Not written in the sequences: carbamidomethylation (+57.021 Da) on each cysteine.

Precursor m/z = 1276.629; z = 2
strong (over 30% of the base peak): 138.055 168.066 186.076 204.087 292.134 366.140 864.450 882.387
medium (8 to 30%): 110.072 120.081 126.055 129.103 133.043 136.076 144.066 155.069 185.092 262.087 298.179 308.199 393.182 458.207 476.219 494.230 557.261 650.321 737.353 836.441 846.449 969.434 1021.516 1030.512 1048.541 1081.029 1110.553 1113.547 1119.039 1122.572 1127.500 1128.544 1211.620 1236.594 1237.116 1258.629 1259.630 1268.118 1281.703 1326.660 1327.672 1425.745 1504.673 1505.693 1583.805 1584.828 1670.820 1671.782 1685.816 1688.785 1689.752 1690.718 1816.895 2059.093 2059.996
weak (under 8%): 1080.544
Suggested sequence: LTTPTYGDLNHLVSATMSGVTTCL - 90%
Modifications: only the fixed ones | Molecular formula: C109H178N28O38S2 | Monoisotopic mass: 2551.2298 Da | Explained intensity: 26% | Backbone bonds with an ion: 9 of 23 | Termini: one end was not made by the enzyme | Residues the ladder does not order: L1-T3, P4-L12, S14-A15, T16-M17, G19-V20, C23-L24
Marked peaks:
y2 292.13
y3 393.18
y4 494.23
y6 650.32
y7 737.35
y9 969.43
y11 1127.50
y21^2+ 1119.04
b12 1326.66
b13 1425.75
b15 1583.81
b21^2+ 1080.54
y4-H2O 476.22
b3-H2O 298.18
p-NH3^2+ 1268.12
H immonium 110.07
C(cam) immonium 133.04
Y immonium 136.08
b12 13C 1327.67

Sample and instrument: The material is from Homo sapiens. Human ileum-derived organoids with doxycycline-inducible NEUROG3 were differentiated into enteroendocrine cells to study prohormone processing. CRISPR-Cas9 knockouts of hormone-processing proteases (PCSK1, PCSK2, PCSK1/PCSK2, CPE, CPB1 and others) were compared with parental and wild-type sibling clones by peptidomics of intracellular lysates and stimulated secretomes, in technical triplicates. Lysates: urea lysis, methanol/chloroform peptide extraction; supernatants acidified. Reduction/alkylation, Oasis HLB SPE. Nano-LC C18 (Poroshell 50 cm), 95 min gradient, Orbitrap Exploris 480 DDA, stepped HCD. Sample conditions: genotype: wild type. The proteins were cleaved with trypsin. The peptides were measured on Orbitrap Exploris 480.